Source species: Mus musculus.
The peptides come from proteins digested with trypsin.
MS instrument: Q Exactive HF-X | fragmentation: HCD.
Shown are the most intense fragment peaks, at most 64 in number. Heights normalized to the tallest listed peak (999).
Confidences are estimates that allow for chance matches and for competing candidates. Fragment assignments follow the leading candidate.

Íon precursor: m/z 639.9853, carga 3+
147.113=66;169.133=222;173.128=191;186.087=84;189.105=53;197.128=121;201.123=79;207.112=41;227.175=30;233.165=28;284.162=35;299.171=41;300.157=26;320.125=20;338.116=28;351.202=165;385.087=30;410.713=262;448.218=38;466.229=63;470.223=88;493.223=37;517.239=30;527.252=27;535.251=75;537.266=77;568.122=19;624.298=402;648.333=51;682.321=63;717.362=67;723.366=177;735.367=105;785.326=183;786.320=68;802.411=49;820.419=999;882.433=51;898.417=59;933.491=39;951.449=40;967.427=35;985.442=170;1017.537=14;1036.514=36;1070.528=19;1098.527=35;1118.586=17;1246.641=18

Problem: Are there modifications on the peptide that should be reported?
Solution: The answer is no.

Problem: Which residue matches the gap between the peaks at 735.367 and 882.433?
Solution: Gap: 147.066 | Match: phenylalanine (F) | Residue mass: 147.068

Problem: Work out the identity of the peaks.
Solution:
ion	m/z
y1	147.113
y3	351.202
y4	466.229
y5	537.266
y6	624.298
y7	723.366
y8	820.419
y8++	410.713
y10	1036.514
b2	201.123
b6	648.333
b7	735.367
b8	882.433
b9	985.442
b9++	493.223
b10	1098.527
y4-H2O	448.218
y8-H2O	802.411
b7-H2O	717.362
b9-H2O	967.427
a2	173.128
a10	1070.528
internal-PV-CO	169.133
internal-PV	197.128
internal-PVS	284.162
internal-DGF	320.125
internal-SFC	338.116
internal-PVSAD	470.223

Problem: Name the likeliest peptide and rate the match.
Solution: SIKDGFSFCIPVSADGFK, 99%